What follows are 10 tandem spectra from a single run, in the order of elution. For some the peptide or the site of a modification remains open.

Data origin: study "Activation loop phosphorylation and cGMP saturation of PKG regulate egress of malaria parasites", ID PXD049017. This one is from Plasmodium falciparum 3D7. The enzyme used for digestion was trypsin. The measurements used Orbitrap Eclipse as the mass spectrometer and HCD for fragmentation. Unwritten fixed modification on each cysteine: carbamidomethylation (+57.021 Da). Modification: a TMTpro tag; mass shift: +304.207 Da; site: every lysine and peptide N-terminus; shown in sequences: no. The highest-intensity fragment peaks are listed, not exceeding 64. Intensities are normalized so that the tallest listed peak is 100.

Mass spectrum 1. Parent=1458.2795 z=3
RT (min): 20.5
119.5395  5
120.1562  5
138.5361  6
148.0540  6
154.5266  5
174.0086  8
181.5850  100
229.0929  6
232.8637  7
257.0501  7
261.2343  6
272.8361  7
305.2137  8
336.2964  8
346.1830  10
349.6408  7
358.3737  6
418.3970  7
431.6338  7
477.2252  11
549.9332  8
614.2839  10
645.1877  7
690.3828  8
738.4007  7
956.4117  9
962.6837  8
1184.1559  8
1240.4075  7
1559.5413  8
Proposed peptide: no peptide assigned

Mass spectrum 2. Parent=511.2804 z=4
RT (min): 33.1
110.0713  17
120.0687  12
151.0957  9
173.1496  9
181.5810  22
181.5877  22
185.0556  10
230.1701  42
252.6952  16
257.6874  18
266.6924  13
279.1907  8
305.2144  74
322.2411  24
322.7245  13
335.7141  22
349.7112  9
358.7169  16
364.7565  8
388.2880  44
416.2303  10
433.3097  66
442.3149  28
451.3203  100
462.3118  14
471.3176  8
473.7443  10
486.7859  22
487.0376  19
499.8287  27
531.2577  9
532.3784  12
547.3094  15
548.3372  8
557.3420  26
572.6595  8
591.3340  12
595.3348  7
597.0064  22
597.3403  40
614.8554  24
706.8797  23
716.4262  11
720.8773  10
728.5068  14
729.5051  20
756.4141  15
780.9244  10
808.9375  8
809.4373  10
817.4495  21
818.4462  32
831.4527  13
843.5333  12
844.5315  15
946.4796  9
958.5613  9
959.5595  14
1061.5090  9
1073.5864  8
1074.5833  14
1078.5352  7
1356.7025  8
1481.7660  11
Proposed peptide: DEKDDENHK (0.65)
Fragment annotation: immonium H (110.0713); y4^2 (416.2303); y1 (451.3203); y5^2 (473.7443); y6^2 (531.2577); y4 (831.4527); y5 (946.4796); y6 (1061.5090)

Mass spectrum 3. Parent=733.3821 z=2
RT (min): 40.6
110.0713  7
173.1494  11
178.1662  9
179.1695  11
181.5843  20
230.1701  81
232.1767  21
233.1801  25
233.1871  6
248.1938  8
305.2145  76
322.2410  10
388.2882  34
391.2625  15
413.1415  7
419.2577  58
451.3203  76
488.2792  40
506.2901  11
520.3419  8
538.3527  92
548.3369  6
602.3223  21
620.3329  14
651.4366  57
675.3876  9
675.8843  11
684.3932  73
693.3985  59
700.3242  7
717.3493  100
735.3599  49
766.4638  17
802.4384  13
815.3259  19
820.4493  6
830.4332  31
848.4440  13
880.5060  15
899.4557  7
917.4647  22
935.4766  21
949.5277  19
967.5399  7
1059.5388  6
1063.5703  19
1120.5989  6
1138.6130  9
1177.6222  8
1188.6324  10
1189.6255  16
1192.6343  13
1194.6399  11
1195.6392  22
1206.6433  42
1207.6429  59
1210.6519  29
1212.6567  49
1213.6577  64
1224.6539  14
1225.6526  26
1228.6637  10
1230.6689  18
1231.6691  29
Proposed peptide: NS[Phospho]NDISK (0.99)
Bond coverage: 6 of 6 | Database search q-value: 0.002
Fragment annotation: tag ion (305.2145); a1 (391.2625); b1 (419.2577); y1 (451.3203); b2-98 (488.2792); y2-18 (520.3419); y2 (538.3527); b3-98 (602.3223); y3 (651.4366); p-98^2 (684.3932); b4-98 (717.3493); y4 (766.4638); b4 (815.3259); b5-98 (830.4332); y5 (880.5060); b6-98 (917.4647); y6-98 (949.5277)

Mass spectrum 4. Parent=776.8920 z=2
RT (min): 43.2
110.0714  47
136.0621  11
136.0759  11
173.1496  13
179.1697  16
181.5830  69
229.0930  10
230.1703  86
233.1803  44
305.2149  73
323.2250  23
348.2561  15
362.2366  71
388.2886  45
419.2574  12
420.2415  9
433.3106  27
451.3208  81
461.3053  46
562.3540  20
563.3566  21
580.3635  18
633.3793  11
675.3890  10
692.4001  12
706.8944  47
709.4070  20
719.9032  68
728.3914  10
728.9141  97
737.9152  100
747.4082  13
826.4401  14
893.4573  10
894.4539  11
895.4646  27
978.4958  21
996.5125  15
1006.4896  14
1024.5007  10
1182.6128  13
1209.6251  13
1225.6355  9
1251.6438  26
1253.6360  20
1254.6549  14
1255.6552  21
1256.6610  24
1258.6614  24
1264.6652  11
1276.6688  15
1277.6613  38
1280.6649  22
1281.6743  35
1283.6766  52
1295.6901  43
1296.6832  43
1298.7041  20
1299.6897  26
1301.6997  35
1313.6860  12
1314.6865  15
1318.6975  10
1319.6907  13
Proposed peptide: GVTS[Phospho]DEEK (0.80)
Fragment annotation: tag ion (305.2149); b1 (362.2366); a2 (433.3106); y1 (451.3208); b2 (461.3053); b3 (562.3540); y2 (580.3635); y3 (709.4070); y5-98 (893.4573); y5-98 isotope (894.4539)

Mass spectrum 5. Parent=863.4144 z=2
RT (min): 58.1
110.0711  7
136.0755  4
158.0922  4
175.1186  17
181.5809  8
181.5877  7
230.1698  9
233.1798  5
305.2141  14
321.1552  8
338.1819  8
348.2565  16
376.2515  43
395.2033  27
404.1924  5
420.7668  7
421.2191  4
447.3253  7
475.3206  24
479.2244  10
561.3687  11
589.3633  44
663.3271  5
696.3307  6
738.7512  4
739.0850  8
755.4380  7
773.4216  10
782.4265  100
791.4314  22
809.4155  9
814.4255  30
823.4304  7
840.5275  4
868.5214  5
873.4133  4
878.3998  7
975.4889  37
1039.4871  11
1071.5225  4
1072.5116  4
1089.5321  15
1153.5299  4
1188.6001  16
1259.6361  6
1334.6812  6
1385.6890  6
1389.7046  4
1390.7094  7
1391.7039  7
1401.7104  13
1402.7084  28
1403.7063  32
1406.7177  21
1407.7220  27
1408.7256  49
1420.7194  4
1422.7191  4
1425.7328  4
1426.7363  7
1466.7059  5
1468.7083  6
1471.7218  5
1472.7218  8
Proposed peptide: AVNPS[Phospho]ISSTM[Oxidation]YR (0.90)
Bond coverage: 6 of 11 | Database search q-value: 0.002
Fragment annotation: immonium Y (136.0755); y1-17 (158.0922); y1 (175.1186); tag ion (305.2141); y2-17 (321.1552); y2 (338.1819); a1 (348.2565); b1 (376.2515); y3-64 (421.2191); a2 (447.3253); b2 (475.3206); a3 (561.3687); b3 (589.3633); y6-64 (696.3307); b5-98 (755.4380); y7-64 (809.4155); p-98^2 (814.4255); b6-98 (868.5214); y7 (873.4133); y9-98 (1039.4871); y10-98 (1153.5299)

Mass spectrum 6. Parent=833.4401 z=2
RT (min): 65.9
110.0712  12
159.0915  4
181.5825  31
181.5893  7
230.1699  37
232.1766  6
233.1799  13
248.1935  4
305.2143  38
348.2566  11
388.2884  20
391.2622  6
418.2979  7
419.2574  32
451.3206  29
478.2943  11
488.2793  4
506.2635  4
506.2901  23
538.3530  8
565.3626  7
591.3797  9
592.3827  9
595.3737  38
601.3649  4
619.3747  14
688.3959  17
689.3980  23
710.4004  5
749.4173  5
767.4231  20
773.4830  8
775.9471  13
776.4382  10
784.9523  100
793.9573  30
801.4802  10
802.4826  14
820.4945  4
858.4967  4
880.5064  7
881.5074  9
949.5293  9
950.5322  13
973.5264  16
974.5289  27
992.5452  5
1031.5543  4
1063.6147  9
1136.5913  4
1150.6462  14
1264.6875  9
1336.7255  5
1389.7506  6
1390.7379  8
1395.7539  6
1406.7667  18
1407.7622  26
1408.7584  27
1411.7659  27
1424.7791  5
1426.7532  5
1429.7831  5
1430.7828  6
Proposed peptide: NSLS[Phospho]IDNSK (0.95)
Bond coverage: 7 of 8 | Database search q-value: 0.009
Fragment annotation: tag ion (305.2143); a1 (391.2622); b1 (419.2574); y1 (451.3206); a2 (478.2943); b2-18 (488.2793); b2 (506.2901); y2 (538.3530); a3 (591.3797); b3-18 (601.3649); b3 (619.3747); b4-98 (688.3959); y4-18 (749.4173); y4 (767.4231); b5-98 (801.4802); y5 (880.5064); y6-98 (949.5293)

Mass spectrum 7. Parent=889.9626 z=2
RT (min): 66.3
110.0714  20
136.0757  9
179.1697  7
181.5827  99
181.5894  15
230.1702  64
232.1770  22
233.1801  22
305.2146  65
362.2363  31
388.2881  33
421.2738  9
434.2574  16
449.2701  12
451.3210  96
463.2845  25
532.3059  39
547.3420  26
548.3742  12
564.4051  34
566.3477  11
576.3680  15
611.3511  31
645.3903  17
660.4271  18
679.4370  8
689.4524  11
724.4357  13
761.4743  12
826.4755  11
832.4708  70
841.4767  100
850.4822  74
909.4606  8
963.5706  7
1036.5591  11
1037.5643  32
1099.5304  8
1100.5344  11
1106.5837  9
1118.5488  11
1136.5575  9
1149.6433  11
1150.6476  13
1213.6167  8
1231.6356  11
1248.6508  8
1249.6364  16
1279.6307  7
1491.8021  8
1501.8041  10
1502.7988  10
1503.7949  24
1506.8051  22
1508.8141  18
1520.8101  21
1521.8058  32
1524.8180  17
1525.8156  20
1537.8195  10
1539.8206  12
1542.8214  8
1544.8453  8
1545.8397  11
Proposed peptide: GST[Phospho]LGGENDLK (0.90)
Bond coverage: 7 of 10 | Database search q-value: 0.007
Fragment annotation: tag ion (305.2146); b1 (362.2363); a2 (421.2738); b2 (449.2701); y1 (451.3210); b3-98 (532.3059); y2 (564.4051); b4-98 (645.3903); y3 (679.4370); y7 (1036.5591); y8 (1149.6433); y8 isotope (1150.6476)

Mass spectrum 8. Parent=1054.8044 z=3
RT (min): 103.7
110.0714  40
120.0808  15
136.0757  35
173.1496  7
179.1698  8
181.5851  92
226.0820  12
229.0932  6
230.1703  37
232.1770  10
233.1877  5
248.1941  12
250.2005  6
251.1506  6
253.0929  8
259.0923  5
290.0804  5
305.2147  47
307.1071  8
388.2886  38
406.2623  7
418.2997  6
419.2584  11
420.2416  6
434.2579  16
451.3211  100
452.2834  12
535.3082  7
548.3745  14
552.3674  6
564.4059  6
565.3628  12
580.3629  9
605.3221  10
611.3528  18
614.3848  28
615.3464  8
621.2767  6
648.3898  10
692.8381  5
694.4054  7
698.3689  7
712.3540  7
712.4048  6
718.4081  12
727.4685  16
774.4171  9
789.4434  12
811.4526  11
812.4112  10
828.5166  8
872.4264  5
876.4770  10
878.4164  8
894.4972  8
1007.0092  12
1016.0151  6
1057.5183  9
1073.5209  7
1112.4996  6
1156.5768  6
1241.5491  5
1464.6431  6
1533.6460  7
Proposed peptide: no reliable match

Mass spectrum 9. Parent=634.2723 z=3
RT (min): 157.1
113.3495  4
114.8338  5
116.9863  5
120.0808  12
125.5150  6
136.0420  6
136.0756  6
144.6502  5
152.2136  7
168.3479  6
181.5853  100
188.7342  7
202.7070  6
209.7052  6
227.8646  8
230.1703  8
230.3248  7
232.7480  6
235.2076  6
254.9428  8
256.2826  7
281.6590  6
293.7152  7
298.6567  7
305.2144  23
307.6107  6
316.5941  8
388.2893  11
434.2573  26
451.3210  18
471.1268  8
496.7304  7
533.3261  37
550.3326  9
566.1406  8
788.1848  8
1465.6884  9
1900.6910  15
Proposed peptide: unassigned

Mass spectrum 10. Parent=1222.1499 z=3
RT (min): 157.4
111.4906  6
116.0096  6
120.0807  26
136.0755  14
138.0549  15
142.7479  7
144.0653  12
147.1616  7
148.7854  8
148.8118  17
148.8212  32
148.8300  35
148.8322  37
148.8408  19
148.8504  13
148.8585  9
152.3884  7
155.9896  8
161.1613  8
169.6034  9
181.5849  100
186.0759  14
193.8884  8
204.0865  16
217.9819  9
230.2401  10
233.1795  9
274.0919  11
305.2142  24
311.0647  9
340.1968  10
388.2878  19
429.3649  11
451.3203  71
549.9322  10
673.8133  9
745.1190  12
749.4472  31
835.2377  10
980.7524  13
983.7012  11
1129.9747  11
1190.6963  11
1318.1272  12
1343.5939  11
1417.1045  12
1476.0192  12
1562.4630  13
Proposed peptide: unknown